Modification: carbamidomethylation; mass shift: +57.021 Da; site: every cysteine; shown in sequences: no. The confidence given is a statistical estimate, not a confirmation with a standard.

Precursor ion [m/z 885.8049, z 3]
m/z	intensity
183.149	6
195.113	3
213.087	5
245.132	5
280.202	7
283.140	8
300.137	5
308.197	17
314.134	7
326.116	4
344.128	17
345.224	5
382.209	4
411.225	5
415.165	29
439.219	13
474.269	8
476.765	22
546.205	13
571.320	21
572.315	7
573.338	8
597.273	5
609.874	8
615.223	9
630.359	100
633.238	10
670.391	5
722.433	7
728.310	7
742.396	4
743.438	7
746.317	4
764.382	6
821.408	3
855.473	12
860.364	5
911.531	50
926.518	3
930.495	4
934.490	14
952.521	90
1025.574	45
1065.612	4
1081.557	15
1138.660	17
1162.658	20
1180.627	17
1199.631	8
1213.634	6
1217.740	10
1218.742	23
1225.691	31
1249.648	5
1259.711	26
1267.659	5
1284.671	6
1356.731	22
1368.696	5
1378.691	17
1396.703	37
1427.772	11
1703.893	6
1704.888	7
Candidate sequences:
1. AALQGWHGLFVSEPPIPGQVPEGIR | 99%
PTMs: none
Theoretical neutral mass: 2654.3969 Da
Error: -1.5 ppm
Share of listed intensity explained: 53%
Cleavages seen: 15 of 24
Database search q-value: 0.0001
Fragment annotation: y12^2 630.359, y9 952.521, b13 1396.703, y12 1259.711, y9^2 476.765, y5 571.320, y11 1162.658, int. PPI 308.197, b13-H2O 1378.691, b11 1180.627, b10 1081.557, b9 934.490, y8 855.473, y4 474.269, int. PGQ 283.140, y16-NH3 1704.888, int. SEP 314.134, b7 764.382, b16 1703.893, y6 670.391, b12 1267.659, b12-H2O 1249.648, y3 345.224, int. PGQV 382.209, y10 1065.612, b8 821.408, int. PP 195.113

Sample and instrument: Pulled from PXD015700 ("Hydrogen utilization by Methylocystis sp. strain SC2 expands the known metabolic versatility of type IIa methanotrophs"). Sample organism: Methylocystis hydrogenophila. Sample conditions: strain: SC2; material: cells. Protein cleavage by trypsin. Instrument used: Q Exactive.